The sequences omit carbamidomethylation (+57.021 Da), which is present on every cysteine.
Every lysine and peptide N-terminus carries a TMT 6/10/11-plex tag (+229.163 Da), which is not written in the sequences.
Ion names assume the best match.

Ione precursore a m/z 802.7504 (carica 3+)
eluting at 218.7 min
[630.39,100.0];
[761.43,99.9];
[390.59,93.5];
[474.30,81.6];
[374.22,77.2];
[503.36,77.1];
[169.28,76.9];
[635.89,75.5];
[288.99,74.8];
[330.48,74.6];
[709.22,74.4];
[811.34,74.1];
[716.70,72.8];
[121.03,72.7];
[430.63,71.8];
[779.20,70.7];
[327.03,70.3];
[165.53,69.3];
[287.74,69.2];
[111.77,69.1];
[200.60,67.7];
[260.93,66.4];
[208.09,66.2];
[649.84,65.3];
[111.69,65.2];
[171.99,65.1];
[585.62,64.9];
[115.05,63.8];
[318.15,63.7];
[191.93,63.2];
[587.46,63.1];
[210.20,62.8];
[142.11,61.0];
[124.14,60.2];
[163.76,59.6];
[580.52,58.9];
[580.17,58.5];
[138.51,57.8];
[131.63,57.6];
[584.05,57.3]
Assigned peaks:
374.22,y3 +QAR
474.30,b2 +ML
630.39,b4 +VG
761.43,b5 +M
Peptide matches: {"MLVGMVDTIFADVAQPDQAR": 0.60, "none of these": 0.40}
Measured neutral mass: 2405.229 Da

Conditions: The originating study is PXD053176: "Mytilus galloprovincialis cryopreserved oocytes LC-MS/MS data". Sample species: Mytilus galloprovincialis. Sample conditions: material: oocytes; multiplexed conditions: seawater control, DMSO 1.5 M, ethylene glycol 1.5 M, each cryoprotectant with flash freezing or monitored slow freezing; fraction: 6. The protease here was trypsin. The data come from LTQ Orbitrap Elite.